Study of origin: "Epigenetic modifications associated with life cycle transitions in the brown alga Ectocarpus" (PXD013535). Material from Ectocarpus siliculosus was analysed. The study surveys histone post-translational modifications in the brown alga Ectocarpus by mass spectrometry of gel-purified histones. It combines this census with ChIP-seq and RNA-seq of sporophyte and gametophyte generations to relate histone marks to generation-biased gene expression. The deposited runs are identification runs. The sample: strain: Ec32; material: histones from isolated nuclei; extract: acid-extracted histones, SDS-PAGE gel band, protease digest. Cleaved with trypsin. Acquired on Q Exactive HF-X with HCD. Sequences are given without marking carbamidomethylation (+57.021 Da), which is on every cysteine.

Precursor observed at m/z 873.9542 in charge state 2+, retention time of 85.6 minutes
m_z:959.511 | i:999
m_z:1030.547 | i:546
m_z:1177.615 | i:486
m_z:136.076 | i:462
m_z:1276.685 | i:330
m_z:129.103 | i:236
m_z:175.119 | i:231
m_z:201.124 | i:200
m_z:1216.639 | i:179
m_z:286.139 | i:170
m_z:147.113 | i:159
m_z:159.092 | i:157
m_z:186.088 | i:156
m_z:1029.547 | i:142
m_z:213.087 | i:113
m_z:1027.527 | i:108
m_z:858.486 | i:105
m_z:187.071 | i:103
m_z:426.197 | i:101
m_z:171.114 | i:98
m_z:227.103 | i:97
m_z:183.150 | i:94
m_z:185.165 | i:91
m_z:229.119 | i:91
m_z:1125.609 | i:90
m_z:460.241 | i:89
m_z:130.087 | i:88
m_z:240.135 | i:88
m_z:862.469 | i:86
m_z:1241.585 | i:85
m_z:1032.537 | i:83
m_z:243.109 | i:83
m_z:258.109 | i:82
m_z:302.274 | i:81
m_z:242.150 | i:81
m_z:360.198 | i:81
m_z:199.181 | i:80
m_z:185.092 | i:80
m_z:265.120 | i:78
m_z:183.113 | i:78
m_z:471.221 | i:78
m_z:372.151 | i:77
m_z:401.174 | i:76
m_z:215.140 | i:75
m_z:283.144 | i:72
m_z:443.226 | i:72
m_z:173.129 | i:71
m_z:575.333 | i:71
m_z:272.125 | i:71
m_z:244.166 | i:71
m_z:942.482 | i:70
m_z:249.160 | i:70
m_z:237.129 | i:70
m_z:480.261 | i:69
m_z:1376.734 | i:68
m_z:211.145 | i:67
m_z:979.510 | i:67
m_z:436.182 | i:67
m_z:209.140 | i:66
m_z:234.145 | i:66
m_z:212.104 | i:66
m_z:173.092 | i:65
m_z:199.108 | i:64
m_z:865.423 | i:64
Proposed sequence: GQGEVVFAPPTFVGWR
Probability: 0.99
Runners-up: -
Modifications: none; Formula: C83H119N21O21; Calculated monoisotopic mass: 1745.8889 Da; Error: +2.8 ppm; Cleavages seen: 8 of 15; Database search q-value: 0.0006; Protein: Uncharacterized protein (Esi_0104_0073, D7FH24); Position in protein: 1137-1152; Measured neutral mass: 1745.894 Da; Stretches of unproven order: G1-Q2, P9-W15
Identified fragments:
m_z:959.511 | i:999 | ann:y8
m_z:1030.547 | i:546 | ann:y9
m_z:1177.615 | i:486 | ann:y10
m_z:136.076 | i:462 | ann:unknown
m_z:1276.685 | i:330 | ann:y11
m_z:129.103 | i:236 | ann:unknown
m_z:175.119 | i:231 | ann:y1
m_z:201.124 | i:200 | ann:internal-EV-CO
m_z:1216.639 | i:179 | ann:unknown
m_z:286.139 | i:170 | ann:internal-GEV
m_z:147.113 | i:159 | ann:unknown
m_z:159.092 | i:157 | ann:imm. W
m_z:186.088 | i:156 | ann:b2
m_z:1029.547 | i:142 | ann:unknown
m_z:213.087 | i:113 | ann:unknown
m_z:1027.527 | i:108 | ann:unknown
m_z:858.486 | i:105 | ann:unknown
m_z:187.071 | i:103 | ann:internal-GE
m_z:426.197 | i:101 | ann:unknown
m_z:171.114 | i:98 | ann:internal-PT-CO
m_z:227.103 | i:97 | ann:unknown
m_z:183.150 | i:94 | ann:unknown
m_z:185.165 | i:91 | ann:unknown
m_z:229.119 | i:91 | ann:internal-EV
m_z:1125.609 | i:90 | ann:unknown
m_z:460.241 | i:89 | ann:unknown
m_z:130.087 | i:88 | ann:unknown
m_z:240.135 | i:88 | ann:unknown
m_z:862.469 | i:86 | ann:unknown
m_z:1241.585 | i:85 | ann:unknown
m_z:1032.537 | i:83 | ann:unknown
m_z:243.109 | i:83 | ann:b3
m_z:258.109 | i:82 | ann:unknown
m_z:302.274 | i:81 | ann:unknown
m_z:242.150 | i:81 | ann:unknown
m_z:360.198 | i:81 | ann:unknown
m_z:199.181 | i:80 | ann:unknown
m_z:185.092 | i:80 | ann:unknown
m_z:265.120 | i:78 | ann:unknown
m_z:183.113 | i:78 | ann:unknown
m_z:471.221 | i:78 | ann:b5
m_z:372.151 | i:77 | ann:b4
m_z:401.174 | i:76 | ann:unknown
m_z:215.140 | i:75 | ann:unknown
m_z:283.144 | i:72 | ann:unknown
m_z:443.226 | i:72 | ann:a5
m_z:173.129 | i:71 | ann:unknown
m_z:575.333 | i:71 | ann:unknown
m_z:272.125 | i:71 | ann:unknown
m_z:244.166 | i:71 | ann:unknown
m_z:942.482 | i:70 | ann:y8-NH3
m_z:249.160 | i:70 | ann:unknown
m_z:237.129 | i:70 | ann:unknown
m_z:480.261 | i:69 | ann:y8++
m_z:1376.734 | i:68 | ann:unknown
m_z:211.145 | i:67 | ann:unknown
m_z:979.510 | i:67 | ann:unknown
m_z:436.182 | i:67 | ann:unknown
m_z:209.140 | i:66 | ann:unknown
m_z:234.145 | i:66 | ann:unknown
m_z:212.104 | i:66 | ann:unknown
m_z:173.092 | i:65 | ann:unknown
m_z:199.108 | i:64 | ann:internal-PT
m_z:865.423 | i:64 | ann:unknown